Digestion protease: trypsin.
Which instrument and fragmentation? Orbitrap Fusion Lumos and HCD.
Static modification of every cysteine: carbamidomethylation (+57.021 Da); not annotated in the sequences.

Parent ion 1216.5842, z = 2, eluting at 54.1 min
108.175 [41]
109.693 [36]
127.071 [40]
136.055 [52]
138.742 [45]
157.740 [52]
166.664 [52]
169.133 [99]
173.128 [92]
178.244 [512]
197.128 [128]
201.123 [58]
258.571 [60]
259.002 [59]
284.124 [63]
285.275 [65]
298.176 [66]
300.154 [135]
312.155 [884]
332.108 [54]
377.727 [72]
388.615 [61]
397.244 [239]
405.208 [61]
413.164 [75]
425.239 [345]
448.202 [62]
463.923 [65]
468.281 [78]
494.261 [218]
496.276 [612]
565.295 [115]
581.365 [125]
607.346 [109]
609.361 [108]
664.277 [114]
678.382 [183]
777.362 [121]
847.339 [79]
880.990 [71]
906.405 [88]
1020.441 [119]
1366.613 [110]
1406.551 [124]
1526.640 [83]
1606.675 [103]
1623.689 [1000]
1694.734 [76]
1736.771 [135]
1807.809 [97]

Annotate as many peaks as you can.
448.202 is y4, 664.277 is y6 +SE, 777.362 is y7 +L, 906.405 is y8 +E, 1020.441 is y9 +N, 1366.613 is y12 +AFQ, 1526.640 is y13 +C, 1623.689 is y14 +P, 1736.771 is y15 +L, 1807.809 is y16 +A, 201.123 is b2 +SI, 298.176 is b3 +P, 397.244 is b4 +V, 1606.675 is y14-NH3, 494.261 is b5-H2O, 607.346 is b6-H2O, 678.382 is b7-H2O, 173.128 is a2, 169.133 is internal PV-CO, 197.128 is internal PV, 300.154 is internal DIA, 312.155 is internal PVD, 332.108 is internal SED, 425.239 is internal IPVD, 496.276 is internal PVDIA, 609.361 is internal PVDIAL

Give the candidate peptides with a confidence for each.
SIPVDIALPCAFQNELSEDDAK
Probability correct: 99%
Lower-ranked matches: none found

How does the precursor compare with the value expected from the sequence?
Calculated m/z 1216.5861 implies an error of -1.6 ppm.